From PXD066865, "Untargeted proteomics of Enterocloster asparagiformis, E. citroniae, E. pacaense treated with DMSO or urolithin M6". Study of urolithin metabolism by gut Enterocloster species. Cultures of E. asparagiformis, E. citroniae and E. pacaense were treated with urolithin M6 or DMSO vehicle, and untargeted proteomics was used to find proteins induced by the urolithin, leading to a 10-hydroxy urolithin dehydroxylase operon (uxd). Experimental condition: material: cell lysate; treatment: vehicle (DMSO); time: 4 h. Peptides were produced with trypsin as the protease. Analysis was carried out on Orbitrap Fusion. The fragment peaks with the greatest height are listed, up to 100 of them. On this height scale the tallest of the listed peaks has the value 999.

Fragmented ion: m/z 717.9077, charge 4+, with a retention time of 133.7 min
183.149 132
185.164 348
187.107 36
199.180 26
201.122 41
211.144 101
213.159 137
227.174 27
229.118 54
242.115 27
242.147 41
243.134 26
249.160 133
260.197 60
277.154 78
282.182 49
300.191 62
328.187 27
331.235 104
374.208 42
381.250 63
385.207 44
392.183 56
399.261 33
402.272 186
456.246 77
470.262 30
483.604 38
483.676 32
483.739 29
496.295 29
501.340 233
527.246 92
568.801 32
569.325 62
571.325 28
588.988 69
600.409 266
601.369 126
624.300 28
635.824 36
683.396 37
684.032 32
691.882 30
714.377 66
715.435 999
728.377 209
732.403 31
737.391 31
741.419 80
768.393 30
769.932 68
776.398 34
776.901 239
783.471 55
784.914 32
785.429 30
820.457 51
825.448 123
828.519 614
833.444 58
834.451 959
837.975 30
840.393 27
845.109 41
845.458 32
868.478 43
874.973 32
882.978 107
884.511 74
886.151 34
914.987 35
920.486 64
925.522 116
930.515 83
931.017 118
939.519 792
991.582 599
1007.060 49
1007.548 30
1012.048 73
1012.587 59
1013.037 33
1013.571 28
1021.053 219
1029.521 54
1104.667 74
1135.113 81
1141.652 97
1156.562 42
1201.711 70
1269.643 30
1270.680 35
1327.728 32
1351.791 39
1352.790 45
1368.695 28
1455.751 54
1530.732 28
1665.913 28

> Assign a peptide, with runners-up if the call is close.
VISVLDRTKEPGSVGEPLYLDVVAALK
Reliability: 0.99
Other candidates: nothing close

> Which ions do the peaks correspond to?
183.149 (int. PL-CO); 185.164 (a2+); 187.107 (int. SV); 201.122 (int. IS); 211.144 (int. PL); 213.159 (b2+); 229.118 (int. LD); 242.115 (int. PGS); 249.160 (int. LY-CO); 260.197 (y2+); 277.154 (int. LY); 282.182 (b3-H2O+); 300.191 (b3+); 328.187 (int. VLD); 331.235 (y3+); 374.208 (int. PLY); 381.250 (b4-H2O+); 385.207 (int. DVVA); 392.183 (int. YLD); 399.261 (b4+); 402.272 (y4+); 456.246 (int. TKEP); 496.295 (y9++); 501.340 (y5+); 527.246 (int. PGSVGE); 588.988 (b17+++); 600.409 (y6+); 601.369 (y11++); 691.882 (b13++); 715.435 (y7+); 741.419 (b14++); 769.932 (b15++); 783.471 (b7+); 825.448 (b16-H2O++); 828.519 (y8+); 834.451 (b16++); 882.978 (b17++); 884.511 (b8+); 886.151 (y25+++); 920.486 (y18-NH3++); 930.515 (b18-H2O++); 931.017 (b18-H2O++ iso1); 939.519 (b18++); 991.582 (y9+); 1012.048 (b19-H2O++); 1021.053 (b19++); 1104.667 (y10+); 1135.113 (b21++); 1141.652 (b10+); 1201.711 (y11+)